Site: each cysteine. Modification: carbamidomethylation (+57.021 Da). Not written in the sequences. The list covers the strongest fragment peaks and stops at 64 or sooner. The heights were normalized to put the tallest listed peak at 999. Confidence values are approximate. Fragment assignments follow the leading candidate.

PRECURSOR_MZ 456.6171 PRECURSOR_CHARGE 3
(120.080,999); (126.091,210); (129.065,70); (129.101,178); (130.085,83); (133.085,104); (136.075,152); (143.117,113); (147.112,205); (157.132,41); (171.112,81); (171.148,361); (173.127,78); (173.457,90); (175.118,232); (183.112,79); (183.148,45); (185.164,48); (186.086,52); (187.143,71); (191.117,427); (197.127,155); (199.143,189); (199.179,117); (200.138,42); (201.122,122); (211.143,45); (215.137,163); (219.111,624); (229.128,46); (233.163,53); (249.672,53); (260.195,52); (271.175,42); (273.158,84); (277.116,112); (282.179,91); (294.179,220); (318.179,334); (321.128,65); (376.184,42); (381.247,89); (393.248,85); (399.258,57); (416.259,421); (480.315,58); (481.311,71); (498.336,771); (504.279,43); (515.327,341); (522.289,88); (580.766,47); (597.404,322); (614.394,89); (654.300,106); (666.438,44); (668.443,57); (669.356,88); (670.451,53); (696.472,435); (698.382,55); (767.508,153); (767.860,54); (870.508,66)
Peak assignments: a2 (171.148), y1 (175.118), b2 (199.143), y2-NH3 (229.128), b4-H2O (381.247), b4 (399.258), y4 (416.259), b5-H2O (480.315), y5 (515.327), y6 (614.394), y9 (870.508)
Best match: VVVTVAGQVVGLAR
Posterior probability: 99%
Close rivals: none in contention
PTMs: none; Molecular formula: C61H110N18O17; Precursor error: -0.1 ppm; Intensity explained: 20%; Backbone bonds with an ion: 7 of 13; Measured neutral mass: 1366.829 Da

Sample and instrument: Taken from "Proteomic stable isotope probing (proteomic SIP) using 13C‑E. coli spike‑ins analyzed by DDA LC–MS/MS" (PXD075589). Recorded for this sample: organism: mouse gut microbiome with Escherichia coli spike-in; material: feces peptides spiked with E. coli peptides; treatment: 13C-labeled E. coli peptide spike-in; dose: 50 atom% 13C. Proteolysis: trypsin. Instrument and fragmentation method: Orbitrap Fusion, HCD.